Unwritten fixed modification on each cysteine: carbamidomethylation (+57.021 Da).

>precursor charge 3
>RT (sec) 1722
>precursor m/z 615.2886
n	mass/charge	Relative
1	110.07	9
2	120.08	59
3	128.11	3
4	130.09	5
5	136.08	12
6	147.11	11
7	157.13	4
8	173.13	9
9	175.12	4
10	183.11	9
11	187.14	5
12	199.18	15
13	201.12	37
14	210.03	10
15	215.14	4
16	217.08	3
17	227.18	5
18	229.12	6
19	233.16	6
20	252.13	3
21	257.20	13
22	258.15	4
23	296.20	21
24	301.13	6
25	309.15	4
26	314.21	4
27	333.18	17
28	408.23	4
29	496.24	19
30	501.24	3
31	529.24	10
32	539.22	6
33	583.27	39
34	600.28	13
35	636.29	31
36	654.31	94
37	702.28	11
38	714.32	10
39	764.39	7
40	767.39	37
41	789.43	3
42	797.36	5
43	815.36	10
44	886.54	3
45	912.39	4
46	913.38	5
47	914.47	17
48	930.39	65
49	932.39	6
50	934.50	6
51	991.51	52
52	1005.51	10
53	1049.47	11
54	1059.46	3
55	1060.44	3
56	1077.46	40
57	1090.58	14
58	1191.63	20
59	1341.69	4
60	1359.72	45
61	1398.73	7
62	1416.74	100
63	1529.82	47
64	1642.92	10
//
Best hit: DLYHANTDFLASYGEK
Reliability: 0.99
Competing matches: none
Modifications: none; Formula: C83H118N20O28; Matched intensity: 55%; Bond coverage: 12 of 15; From protein: Small ribosomal subunit protein uS5 (ACA1_048210, L8GFS4); Residues: 219-234; Observed mass: 1842.844 Da; Order not fixed by the main ion series: D1-L2, Y3-H4, G14-E15
Assignments:
Imm-H 110.07
Imm-F 120.08
y1-17 130.09
Imm-Y 136.08
y1 147.11
a2 201.12
TD internal 217.08
b2 229.12
y2-18 258.15
YH internal 301.13
y3 333.18
y4 496.24
a4 501.24
b4 529.24
y5 583.27
b5 600.28
y6-18 636.29
y6 654.31
b6 714.32
y7 767.39
b7-18 797.36
b7 815.36
b8-18 912.39
b8-17 913.38
y8 914.47
b8 930.39
a9 1049.47
b9-18 1059.46
b9-17 1060.44
b9 1077.46

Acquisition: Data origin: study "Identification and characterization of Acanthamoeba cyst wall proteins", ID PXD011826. The sample comes from Acanthamoeba castellanii str. Neff. Sample conditions: strain: Neff; material: purified mature cyst walls. Digestion: trypsin.